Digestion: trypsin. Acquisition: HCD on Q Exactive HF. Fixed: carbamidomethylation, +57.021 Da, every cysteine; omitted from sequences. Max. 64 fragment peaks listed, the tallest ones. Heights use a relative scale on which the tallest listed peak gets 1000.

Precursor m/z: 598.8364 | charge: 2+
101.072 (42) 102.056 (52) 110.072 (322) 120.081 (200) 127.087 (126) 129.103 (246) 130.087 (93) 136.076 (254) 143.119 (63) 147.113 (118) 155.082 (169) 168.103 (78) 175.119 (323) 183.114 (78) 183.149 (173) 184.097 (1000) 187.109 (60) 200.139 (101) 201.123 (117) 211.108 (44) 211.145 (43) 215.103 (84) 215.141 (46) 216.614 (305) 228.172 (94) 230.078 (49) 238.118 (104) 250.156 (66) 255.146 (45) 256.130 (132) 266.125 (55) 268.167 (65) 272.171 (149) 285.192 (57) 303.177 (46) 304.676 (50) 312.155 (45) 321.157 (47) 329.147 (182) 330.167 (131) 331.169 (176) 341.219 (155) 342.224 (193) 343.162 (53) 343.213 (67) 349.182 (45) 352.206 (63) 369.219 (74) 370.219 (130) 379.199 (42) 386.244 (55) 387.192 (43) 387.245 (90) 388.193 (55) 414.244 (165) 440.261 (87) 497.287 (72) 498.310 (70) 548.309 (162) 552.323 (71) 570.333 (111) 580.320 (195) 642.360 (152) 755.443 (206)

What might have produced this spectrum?
VDNIIK[Succinyl]AAPR
Assignment confidence: secure, 99%

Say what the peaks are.
175.119  y(1)+
187.109  a(2)+
215.103  b(2)+
255.146  y(2)-NH3+
272.171  y(2)+
329.147  b(3)+
343.213  y(3)+
414.244  y(4)+
642.360  y(5)+
755.443  y(6)+